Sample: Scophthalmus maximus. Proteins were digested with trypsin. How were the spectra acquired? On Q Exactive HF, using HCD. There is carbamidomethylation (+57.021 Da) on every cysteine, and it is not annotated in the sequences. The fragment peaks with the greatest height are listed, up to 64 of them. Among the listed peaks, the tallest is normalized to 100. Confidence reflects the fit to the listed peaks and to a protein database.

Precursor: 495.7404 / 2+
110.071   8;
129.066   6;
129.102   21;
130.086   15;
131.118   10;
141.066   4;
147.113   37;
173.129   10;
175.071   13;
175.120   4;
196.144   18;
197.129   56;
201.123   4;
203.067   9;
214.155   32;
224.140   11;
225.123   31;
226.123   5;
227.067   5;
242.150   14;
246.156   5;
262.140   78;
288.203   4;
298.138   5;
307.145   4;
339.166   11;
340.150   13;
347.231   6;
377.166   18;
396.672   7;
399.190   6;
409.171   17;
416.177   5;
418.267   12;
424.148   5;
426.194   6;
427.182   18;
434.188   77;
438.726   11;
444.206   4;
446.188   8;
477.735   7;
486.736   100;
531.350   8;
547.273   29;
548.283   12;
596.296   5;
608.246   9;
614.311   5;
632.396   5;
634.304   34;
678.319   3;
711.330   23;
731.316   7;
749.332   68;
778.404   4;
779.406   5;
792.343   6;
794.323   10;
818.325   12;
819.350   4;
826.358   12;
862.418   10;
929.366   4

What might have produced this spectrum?
QLDSLGN[+0.9840]DK
Chance of being right: 99%

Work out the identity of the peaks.
147.113 y1, 262.140 y2, 377.166 y3, 434.188 y4, 547.273 y5, 634.304 y6, 749.332 y7, 862.418 y8, 242.150 b2, 444.206 b4, 614.311 b6, 129.102 y1-H2O, 130.086 y1-NH3, 416.177 y4-H2O, 731.316 y7-H2O, 224.140 b2-H2O, 225.123 b2-NH3, 339.166 b3-H2O, 340.150 b3-NH3, 426.194 b4-H2O, 427.182 b4-NH3, 711.330 b7-H2O, 826.358 b8-H2O, 214.155 a2, 486.736 precursor-H2O²⁺, 173.129 int. SL-CO, 175.071 int. DS-CO, 201.123 int. SL, 203.067 int. DS